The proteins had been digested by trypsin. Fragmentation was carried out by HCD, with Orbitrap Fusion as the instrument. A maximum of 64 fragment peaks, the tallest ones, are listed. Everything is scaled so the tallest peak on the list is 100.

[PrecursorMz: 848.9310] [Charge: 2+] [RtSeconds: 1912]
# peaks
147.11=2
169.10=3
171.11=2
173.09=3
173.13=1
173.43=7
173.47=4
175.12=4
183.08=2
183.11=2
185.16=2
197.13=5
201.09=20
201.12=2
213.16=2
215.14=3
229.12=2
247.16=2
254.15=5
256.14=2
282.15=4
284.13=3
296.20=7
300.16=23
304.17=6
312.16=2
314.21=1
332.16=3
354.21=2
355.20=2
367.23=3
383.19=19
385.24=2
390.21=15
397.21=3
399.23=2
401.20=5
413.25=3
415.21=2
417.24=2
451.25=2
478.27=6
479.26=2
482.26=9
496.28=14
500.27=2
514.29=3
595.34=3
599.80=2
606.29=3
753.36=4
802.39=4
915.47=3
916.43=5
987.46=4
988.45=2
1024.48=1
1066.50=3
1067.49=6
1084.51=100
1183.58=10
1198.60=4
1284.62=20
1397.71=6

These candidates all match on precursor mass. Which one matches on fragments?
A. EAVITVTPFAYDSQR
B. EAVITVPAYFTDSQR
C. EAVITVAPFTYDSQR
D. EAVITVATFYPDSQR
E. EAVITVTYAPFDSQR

Choose B, EAVITVPAYFTDSQR.

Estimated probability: 0.99
Peaks accounted for:
- y1, 175.12
- y3, 390.21
- y5, 606.29
- y6, 753.36
- y7, 916.43
- y8, 987.46
- y9, 1084.51
- y10, 1183.58
- y11, 1284.62
- y12, 1397.71
- b2, 201.09
- b3, 300.16
- b4, 413.25
- b5, 514.29
- y9-18, 1066.50
- y9-17, 1067.49
- b2-18, 183.08
- b3-18, 282.15
- b5-18, 496.28
- b6-18, 595.34
- a2, 173.09
- a4, 385.24
- int. PA, 169.10
- int. AV, 171.11
- int. TV-18, 183.11
- int. VI-28, 185.16
- int. VP, 197.13
- int. TV, 201.12
- int. VI, 213.16
- int. IT, 215.14
- int. VIT-18, 296.20
- int. VIT, 314.21
- int. PAY, 332.16